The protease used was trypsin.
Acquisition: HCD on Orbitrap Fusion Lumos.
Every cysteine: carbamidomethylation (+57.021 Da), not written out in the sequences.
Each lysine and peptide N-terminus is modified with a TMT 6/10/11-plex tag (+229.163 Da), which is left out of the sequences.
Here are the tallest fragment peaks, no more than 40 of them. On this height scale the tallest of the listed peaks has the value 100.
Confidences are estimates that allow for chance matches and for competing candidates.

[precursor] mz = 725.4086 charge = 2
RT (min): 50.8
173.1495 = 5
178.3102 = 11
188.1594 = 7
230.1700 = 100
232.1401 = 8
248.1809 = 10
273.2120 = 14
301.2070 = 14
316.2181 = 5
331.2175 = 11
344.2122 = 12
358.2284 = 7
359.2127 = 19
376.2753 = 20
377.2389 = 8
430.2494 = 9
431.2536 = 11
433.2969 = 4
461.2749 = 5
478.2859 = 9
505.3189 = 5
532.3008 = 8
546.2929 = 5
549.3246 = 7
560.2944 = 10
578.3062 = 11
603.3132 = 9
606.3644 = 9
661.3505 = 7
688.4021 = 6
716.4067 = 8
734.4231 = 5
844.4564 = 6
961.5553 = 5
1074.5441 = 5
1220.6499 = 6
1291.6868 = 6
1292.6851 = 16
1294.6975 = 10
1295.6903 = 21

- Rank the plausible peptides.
  AGMGGIQTEK
Confidence: confident, 99%
Other candidates: n/a

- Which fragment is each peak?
  376.2753 y1 +K; 505.3189 y2 +E; 606.3644 y3 +T; 734.4231 y4 +Q; 961.5553 y7 +GGI; 301.2070 b1 +A; 358.2284 b2 +G; 546.2929 b4 +MG; 603.3132 b5 +G; 844.4564 b7 +IQ; 1074.5441 b9 +TE; 273.2120 a1; 461.2749 a3; 230.1700 intact tag

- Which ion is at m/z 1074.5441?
  Ion: b9. m/z: 1074.5441. Corresponds to the first 9 residues (AGMGGIQTE), charge 1+.